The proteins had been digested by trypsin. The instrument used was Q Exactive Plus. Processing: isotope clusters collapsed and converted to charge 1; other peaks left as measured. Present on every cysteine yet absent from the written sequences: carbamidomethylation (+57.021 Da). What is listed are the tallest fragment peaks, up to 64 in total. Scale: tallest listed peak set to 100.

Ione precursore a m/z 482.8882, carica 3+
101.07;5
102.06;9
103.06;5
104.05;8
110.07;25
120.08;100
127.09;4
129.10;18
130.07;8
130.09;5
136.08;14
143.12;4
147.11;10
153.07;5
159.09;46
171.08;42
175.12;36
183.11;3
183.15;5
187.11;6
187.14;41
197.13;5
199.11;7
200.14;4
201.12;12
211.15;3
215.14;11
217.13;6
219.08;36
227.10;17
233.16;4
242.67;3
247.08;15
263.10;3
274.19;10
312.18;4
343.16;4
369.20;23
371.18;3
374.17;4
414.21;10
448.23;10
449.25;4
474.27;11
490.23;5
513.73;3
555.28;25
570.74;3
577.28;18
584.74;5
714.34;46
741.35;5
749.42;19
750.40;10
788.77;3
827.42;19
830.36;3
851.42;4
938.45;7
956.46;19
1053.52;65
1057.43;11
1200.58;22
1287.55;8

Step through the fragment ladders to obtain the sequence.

Precursor record: m/z 482.8882 | charge 3+ | neutral mass 1445.643 Da.

y series read C-terminus first; origin at water plus a proton (19.018):
y1 175.12: +156.10 = R
y3 448.23: +273.11 = a gap (could be C(+57.02) + L/I, or S + W, in either order)
y4 577.28: +129.05 = E
y5 714.34: +137.06 = H
y6 827.42: +113.08 = L/I
y7 956.46: +129.04 = E
y8 1053.52: +97.06 = P
y9 1200.58: +147.06 = F
End of the y ladder to MH+: 246.07 = a gap (could be D + M, in either order)

Putting the steps together: <gap 246.07>FPELHE<gap 273.11>R. This is not a full sequence. L stands for leucine or isoleucine, which have the same mass.

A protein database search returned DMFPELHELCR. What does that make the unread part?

246.07 Da is DM, whose residues add up to 246.067.
273.11 Da is LC(+57.02), whose residues add up to 273.115.
Calculated mass 1445.643 Da; observed 1445.643 Da.

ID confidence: 99%
Ions assigned: 102.06 -> imm(E) | 104.05 -> imm(M) | 110.07 -> imm(H) | 120.08 -> imm(F) | 175.12 -> y1 | 199.11 -> PE-CO internal | 219.08 -> a2 | 227.10 -> PE internal | 247.08 -> b2 | 374.17 -> FPE internal | 414.21 -> y6++ | 448.23 -> y3 | 577.28 -> y4 | 714.34 -> y5 | 827.42 -> y6 | 938.45 -> y7-H2O | 956.46 -> y7 | 1053.52 -> y8 | 1200.58 -> y9